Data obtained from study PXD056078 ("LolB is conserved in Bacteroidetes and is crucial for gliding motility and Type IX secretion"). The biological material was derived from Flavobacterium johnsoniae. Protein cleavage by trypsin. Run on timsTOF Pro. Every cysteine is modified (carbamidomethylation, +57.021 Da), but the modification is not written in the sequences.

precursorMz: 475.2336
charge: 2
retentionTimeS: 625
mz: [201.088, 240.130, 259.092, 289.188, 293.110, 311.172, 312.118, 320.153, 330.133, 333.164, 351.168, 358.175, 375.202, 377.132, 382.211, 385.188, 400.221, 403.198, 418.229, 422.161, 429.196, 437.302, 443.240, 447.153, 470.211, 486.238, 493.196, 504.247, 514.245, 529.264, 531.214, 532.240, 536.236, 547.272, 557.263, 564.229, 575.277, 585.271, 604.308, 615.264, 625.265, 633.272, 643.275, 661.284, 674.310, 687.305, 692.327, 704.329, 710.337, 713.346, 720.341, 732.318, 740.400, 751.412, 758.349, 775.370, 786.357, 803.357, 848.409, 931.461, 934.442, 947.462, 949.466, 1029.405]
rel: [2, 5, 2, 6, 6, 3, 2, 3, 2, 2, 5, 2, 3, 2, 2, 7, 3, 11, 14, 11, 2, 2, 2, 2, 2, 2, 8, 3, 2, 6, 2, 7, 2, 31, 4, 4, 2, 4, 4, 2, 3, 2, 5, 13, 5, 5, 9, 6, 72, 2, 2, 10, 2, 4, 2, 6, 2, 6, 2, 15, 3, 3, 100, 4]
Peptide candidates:
- (-17.03)-QKYEEAAK, very strong
PTMs: cyclisation to pyroglutamate on the N-terminus
Theoretical neutral mass: 948.4553 Da
Share of listed intensity explained: 69%
Backbone bonds with an ion: 6 of 7
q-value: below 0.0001
Precursor neutral mass: 948.453 Da
Stretches of unproven order: Q1-K2
Peaks accounted for:
949.47: parent
710.34: y6
547.27: y5
418.23: y4
661.28: b5
403.20: b3
732.32: b6
692.33: y6-H2O
493.20: internal YEEA
385.19: b3-H2O
532.24: b4
803.36: b7
529.26: y5-H2O
704.33: a6
289.19: y3
643.28: b5-H2O
504.25: a4
400.22: y4-H2O
375.20: a3
259.09: internal EE
201.09: internal EA